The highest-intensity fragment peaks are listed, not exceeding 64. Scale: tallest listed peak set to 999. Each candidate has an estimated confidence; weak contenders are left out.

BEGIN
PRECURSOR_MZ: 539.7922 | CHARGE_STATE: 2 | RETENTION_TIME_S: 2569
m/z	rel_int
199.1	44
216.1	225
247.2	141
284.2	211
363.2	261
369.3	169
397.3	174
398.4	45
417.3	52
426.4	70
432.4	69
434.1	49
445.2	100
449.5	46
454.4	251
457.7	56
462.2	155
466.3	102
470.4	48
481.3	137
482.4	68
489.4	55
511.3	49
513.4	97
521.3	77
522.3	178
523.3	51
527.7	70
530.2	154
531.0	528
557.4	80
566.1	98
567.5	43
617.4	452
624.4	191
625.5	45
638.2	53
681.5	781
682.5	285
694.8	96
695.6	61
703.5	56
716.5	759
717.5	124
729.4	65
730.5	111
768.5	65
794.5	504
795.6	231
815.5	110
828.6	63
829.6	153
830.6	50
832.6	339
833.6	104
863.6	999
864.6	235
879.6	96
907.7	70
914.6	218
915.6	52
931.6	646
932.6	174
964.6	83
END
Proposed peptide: TNFVKLEVE 0.99
Calculated mass: 1077.5706 Da | Mass error: -0.7 ppm | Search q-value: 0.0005 | Order taken from the database: T1-N2, K5-L6
Peak annotations: b2-NH3 = 199.1, b2 = 216.1, y2 = 247.2, b3 = 363.2, y7++ = 432.4, b4-NH3 = 445.2, b4 = 462.2, precursor-H2O++ = 531.0, y5 = 617.4, b6 = 703.5, y6 = 716.5, y6 iso1 = 717.5, b7-NH3 = 815.5, b7 = 832.6, b7 iso1 = 833.6, y7 = 863.6, y7 iso1 = 864.6, b8-NH3 = 914.6, b8-NH3 iso1 = 915.6, b8 = 931.6, b8 iso1 = 932.6

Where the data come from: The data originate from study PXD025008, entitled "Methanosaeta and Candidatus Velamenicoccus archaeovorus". For digestion, trypsin was used. The instrument in this experiment was LTQ Orbitrap Velos; ions were fragmented by CID. Fragment tolerance: 0.5 m/z.